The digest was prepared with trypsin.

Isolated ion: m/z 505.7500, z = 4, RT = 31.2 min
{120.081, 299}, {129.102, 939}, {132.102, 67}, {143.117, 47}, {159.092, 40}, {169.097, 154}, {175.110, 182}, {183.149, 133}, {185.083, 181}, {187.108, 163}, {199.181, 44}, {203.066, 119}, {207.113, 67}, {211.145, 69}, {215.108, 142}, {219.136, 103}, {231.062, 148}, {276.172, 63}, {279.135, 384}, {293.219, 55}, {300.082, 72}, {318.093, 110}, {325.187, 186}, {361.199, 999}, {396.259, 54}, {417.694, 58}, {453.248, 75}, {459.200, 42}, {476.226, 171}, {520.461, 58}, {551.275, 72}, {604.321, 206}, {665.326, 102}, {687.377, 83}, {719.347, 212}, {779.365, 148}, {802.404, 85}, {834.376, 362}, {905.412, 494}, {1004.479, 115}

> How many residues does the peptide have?
Peptide length = 17 residues.

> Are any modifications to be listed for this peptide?
No reportable modification.

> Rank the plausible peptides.
VDDSFKPLNVADDKDWR (secure)

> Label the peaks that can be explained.
y2 at 361.199, y7 at 905.412, y6 at 834.376, Imm-F at 120.081, y5 at 719.347, y4 at 604.321, internal PLN at 325.187, y3 at 476.226, a2 at 187.108, internal DD at 231.062, internal PL-CO at 183.149, internal DS at 203.066, y8 at 1004.479, internal DDS at 318.093, internal DDS-H2O at 300.082, internal PL at 211.145, internal FK at 276.172, y6 2+ at 417.694, y3-NH3 at 459.200, Imm-W at 159.092

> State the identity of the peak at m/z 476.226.
The peak at m/z 476.226 is assigned to y3, which represents the last 3 residues (DWR), charge 1+.